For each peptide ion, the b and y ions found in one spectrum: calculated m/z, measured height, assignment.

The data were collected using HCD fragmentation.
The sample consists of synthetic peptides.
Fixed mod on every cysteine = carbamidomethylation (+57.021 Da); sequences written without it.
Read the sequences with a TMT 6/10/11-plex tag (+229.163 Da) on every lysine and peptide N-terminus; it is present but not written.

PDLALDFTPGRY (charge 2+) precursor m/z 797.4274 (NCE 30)
> 1152.605 <14> = y_10
> 1102.598 <11> = b_8
> 1039.521 <3> = y_9
> 1001.551 <6> = b_7
> 968.484 <4> = y_8
> 854.482 <78> = b_6
> 740.373 <100> = y_6
> 739.455 <18> = b_5
> 706.890 <19> = b_11++
> 626.371 <16> = b_4
> 593.304 <7> = y_5
> 555.334 <10> = b_3
> 492.257 <14> = y_4
> 442.250 <36> = b_2
> 182.081 <5> = y_1

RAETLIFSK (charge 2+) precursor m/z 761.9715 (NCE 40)
> 1147.667 <13> = b_8
> 1137.672 <18> = y_8
> 1066.635 <5> = y_7
> 1060.635 <11> = b_7
> 937.592 <11> = y_6
> 913.567 <11> = b_6
> 836.544 <9> = y_5
> 800.483 <13> = b_5
> 723.460 <16> = y_4
> 687.399 <7> = b_4
> 610.376 <38> = y_3
> 586.351 <24> = b_3
> 463.308 <61> = y_2
> 400.745 <3> = b_5++
> 386.271 <30> = b_1
> 376.276 <100> = y_1

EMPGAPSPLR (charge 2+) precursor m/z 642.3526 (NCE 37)
> 1109.586 <10> = b_9
> 925.492 <37> = y_9
> 899.449 <24> = b_7
> 812.417 <3> = b_6
> 794.452 <74> = y_8
> 715.365 <61> = b_5
> 697.399 <8> = y_7
> 644.328 <27> = b_4
> 640.378 <5> = y_6
> 587.306 <3> = b_3
> 569.341 <19> = y_5
> 490.253 <65> = b_2
> 397.730 <3> = y_8++
> 385.256 <12> = y_3
> 359.213 <100> = b_1
> 288.203 <2> = y_2
> 175.119 <79> = y_1

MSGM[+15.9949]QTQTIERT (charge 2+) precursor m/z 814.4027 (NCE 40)
> 1009.464 <4> = b_7
> 976.506 <27> = y_8
> 881.406 <6> = b_6
> 848.447 <20> = y_7
> 780.358 <11> = b_5
> 747.400 <62> = y_6
> 652.300 <15> = b_4
> 619.341 <17> = y_5
> 518.293 <37> = y_4
> 505.264 <52> = b_3
> 448.243 <47> = b_2
> 405.209 <19> = y_3
> 361.211 <100> = b_1
> 276.167 <88> = y_2
> 120.066 <4> = y_1

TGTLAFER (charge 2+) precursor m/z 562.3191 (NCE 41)
> 820.477 <20> = b_6
> 793.420 <24> = y_7
> 736.399 <5> = y_6
> 673.408 <95> = b_5
> 635.351 <9> = y_5
> 602.371 <81> = b_4
> 522.267 <12> = y_4
> 489.287 <55> = b_3
> 451.230 <7> = y_3
> 397.214 <1> = y_7++
> 388.239 <10> = b_2
> 331.218 <13> = b_1
> 304.162 <9> = y_2
> 175.119 <100> = y_1

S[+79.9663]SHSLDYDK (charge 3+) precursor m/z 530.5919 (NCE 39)
> 969.509 <6> = y_6
> 882.477 <12> = y_5
> 769.393 <58> = y_4
> 654.366 <62> = y_3
> 621.260 <8> = b_3
> 491.303 <57> = y_2
> 484.201 <3> = b_2
> 468.705 <26> = b_6++
> 376.276 <100> = y_1
> 354.649 <44> = b_4++
> 311.133 <61> = b_3++

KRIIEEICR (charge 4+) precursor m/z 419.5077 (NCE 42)
> 932.487 <4> = y_7
> 819.403 <9> = y_6
> 706.319 <19> = y_5
> 614.395 <13> = b_6++
> 577.276 <19> = y_4
> 549.874 <10> = b_5++
> 448.234 <24> = y_3
> 428.810 <3> = b_3++
> 409.932 <13> = b_6+++
> 372.268 <10> = b_2++
> 366.918 <12> = b_5+++
> 335.150 <35> = y_2
> 323.904 <3> = b_4+++
> 294.218 <15> = b_1++
> 248.515 <23> = b_2+++
> 175.119 <100> = y_1

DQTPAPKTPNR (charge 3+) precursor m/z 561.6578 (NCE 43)
> 1109.663 <25> = y_8
> 1012.610 <7> = y_7
> 941.573 <22> = y_6
> 754.927 <28> = b_10++
> 742.393 <47> = b_5
> 671.356 <4> = b_4
> 669.888 <22> = y_10++
> 649.379 <18> = b_8++
> 605.859 <12> = y_9++
> 598.856 <26> = b_7++
> 574.303 <100> = b_3
> 555.335 <64> = y_8++
> 506.809 <4> = y_7++
> 487.262 <10> = y_4
> 473.256 <69> = b_2
> 471.290 <47> = y_6++
> 386.215 <27> = y_3
> 345.197 <71> = b_1
> 175.119 <73> = y_1

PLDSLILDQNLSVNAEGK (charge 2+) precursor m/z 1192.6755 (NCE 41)
> 1096.645 <10> = b_8
> 933.520 <14> = y_7
> 868.534 <31> = b_6
> 846.488 <10> = y_6
> 755.450 <73> = b_5
> 747.420 <22> = y_5
> 642.366 <64> = b_4
> 633.377 <17> = y_4
> 562.340 <18> = y_3
> 555.334 <100> = b_3
> 440.307 <17> = b_2
> 433.297 <52> = y_2
> 376.276 <22> = y_1

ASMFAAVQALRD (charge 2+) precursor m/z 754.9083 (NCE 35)
> 1219.671 <20> = b_10
> 1208.609 <70> = y_11
> 1121.577 <20> = y_10
> 1106.587 <20> = b_9
> 1035.549 <20> = b_8
> 990.537 <30> = y_9
> 907.491 <50> = b_7
> 843.468 <30> = y_8
> 808.422 <100> = b_6
> 772.431 <20> = y_7
> 737.385 <60> = b_5
> 688.390 <80> = b_11++
> 666.348 <40> = b_4
> 519.280 <30> = b_3
> 474.267 <10> = y_4
> 403.230 <10> = y_3
> 388.239 <40> = b_2
> 301.207 <60> = b_1

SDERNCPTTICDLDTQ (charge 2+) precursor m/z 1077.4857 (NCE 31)
> 1906.847 <1> = b_14
> 1722.742 <3> = y_14
> 1678.736 <2> = b_12
> 1593.700 <1> = y_13
> 1403.679 <5> = b_10
> 1290.595 <3> = b_9
> 1189.547 <3> = b_8
> 1163.525 <2> = y_10
> 1004.451 <13> = b_15++
> 991.446 <5> = b_6
> 953.927 <100> = b_14++
> 896.414 <15> = b_13++
> 839.872 <89> = b_12++
> 782.358 <7> = b_11++
> 751.293 <4> = y_6
> 717.373 <2> = b_4
> 702.343 <8> = b_10++
> 645.801 <11> = b_9++
> 595.277 <2> = b_8++
> 561.272 <4> = b_3
> 476.235 <1> = y_4
> 432.229 <28> = b_2
> 363.151 <2> = y_3
> 317.202 <3> = b_1
> 248.124 <9> = y_2
> 147.076 <7> = y_1

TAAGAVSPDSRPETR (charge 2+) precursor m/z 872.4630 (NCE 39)
> 1569.807 <14> = b_14
> 1468.759 <14> = b_13
> 1413.708 <6> = y_14
> 1342.671 <5> = y_13
> 1271.634 <9> = y_12
> 1242.664 <13> = b_11
> 1143.575 <6> = y_10
> 1086.563 <5> = b_10
> 1044.507 <8> = y_9
> 999.531 <100> = b_9
> 957.475 <8> = y_8
> 787.451 <52> = b_7
> 785.407 <19> = b_14++
> 745.395 <92> = y_6
> 734.883 <16> = b_13++
> 707.358 <5> = y_14++
> 700.419 <66> = b_6
> 658.363 <7> = y_5
> 621.836 <21> = b_11++
> 601.351 <82> = b_5
> 530.314 <35> = b_4
> 502.262 <52> = y_4
> 473.292 <47> = b_3
> 402.255 <56> = b_2
> 331.218 <57> = b_1
> 276.167 <80> = y_2
> 175.119 <24> = y_1

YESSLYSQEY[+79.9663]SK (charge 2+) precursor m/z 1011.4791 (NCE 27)
> 1646.682 <7> = b_11
> 1629.725 <15> = y_11
> 1559.650 <10> = b_10
> 1500.682 <32> = y_10
> 1413.650 <17> = y_9
> 1326.618 <19> = y_8
> 1316.621 <25> = b_9
> 1213.534 <51> = y_7
> 1187.578 <17> = b_8
> 1059.520 <30> = b_7
> 1050.471 <99> = y_6
> 972.488 <100> = b_6
> 835.380 <20> = y_4
> 809.424 <83> = b_5
> 706.337 <46> = y_3
> 696.340 <37> = b_4
> 609.308 <36> = b_3
> 522.276 <81> = b_2
> 463.308 <31> = y_2
> 393.234 <54> = b_1
> 376.276 <41> = y_1